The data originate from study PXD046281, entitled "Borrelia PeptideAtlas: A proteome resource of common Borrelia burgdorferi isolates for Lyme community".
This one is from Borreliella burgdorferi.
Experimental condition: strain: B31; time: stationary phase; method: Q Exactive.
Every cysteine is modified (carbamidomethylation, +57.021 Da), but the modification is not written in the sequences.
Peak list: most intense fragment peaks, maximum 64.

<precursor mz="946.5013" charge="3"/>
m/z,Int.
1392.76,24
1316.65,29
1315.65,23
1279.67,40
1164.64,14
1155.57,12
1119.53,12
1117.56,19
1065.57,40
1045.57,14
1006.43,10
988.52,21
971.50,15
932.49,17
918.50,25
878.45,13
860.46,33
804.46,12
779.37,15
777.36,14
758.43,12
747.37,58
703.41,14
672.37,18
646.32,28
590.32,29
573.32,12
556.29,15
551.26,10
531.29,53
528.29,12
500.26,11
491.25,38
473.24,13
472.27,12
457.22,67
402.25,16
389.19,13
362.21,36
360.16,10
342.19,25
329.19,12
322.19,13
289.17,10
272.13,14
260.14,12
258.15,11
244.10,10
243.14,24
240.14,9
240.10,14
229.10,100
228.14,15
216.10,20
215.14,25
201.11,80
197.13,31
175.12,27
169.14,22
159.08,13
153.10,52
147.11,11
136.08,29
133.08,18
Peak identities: nothing assigned
Suggested sequence: unassigned